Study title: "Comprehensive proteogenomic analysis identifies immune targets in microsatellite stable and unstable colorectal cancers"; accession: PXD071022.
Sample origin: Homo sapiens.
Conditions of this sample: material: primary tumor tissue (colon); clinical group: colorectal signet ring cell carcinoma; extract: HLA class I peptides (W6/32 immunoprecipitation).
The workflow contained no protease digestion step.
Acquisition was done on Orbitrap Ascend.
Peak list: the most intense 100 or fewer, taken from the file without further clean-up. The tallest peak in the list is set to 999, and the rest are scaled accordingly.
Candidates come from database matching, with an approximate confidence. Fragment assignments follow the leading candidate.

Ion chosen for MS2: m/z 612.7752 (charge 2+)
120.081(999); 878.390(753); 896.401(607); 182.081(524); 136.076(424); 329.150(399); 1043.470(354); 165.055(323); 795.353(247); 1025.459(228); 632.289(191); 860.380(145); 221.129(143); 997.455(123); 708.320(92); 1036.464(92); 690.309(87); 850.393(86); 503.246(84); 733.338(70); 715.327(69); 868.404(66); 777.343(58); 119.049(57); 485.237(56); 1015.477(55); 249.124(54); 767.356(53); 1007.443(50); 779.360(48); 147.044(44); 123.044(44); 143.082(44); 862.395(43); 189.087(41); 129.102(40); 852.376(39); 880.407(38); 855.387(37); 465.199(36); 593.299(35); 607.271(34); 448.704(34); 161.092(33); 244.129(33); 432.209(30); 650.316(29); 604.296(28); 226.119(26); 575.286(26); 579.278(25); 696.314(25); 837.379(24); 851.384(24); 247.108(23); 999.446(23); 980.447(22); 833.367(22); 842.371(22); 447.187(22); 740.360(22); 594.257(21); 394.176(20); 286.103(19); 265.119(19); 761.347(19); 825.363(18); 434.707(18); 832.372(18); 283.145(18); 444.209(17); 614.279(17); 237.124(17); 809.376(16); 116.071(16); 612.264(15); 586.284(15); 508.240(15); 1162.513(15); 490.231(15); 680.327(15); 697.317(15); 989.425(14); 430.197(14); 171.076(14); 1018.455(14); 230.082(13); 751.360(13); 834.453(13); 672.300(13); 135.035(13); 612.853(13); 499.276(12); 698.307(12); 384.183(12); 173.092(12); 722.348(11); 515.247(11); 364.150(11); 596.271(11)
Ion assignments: 182.081: y1 +Y; 329.150: y2 +F; 430.197: y3 +T; 1036.464: y8; 189.087: b2 +ST; 432.209: b4 +DK; 503.246: b5 +A; 632.289: b6 +E; 795.353: b7 +Y; 896.401: b8 +T; 448.704: b8(2+); 1043.470: b9 +F; 1018.455: y8-H2O; 171.076: b2-H2O; 286.103: b3-H2O; 485.237: b5-H2O; 777.343: b7-H2O; 878.390: b8-H2O; 1025.459: b9-H2O; 161.092: a2; 604.296: a6; 767.356: a7; 868.404: a8; 1015.477: a9; 221.129: int(TF-CO); 237.124: int(YT-CO); 244.129: int(DK); 247.108: int(YT-H2O); 249.124: int(TF); 265.119: int(YT); 364.150: int(AEY); 444.209: int(DKAE); 465.199: int(AEYT); 120.081: F immonium; 136.076: Y immonium
Sequence: STDKAEYTFY
Reliability: very strong, 99%
Intensity explained: 71%
Bond coverage: 7 of 9
Taxon: Homo sapiens
Measured neutral mass: 1223.536 Da
Order not shown by the fragments: S1-T2, D3-K4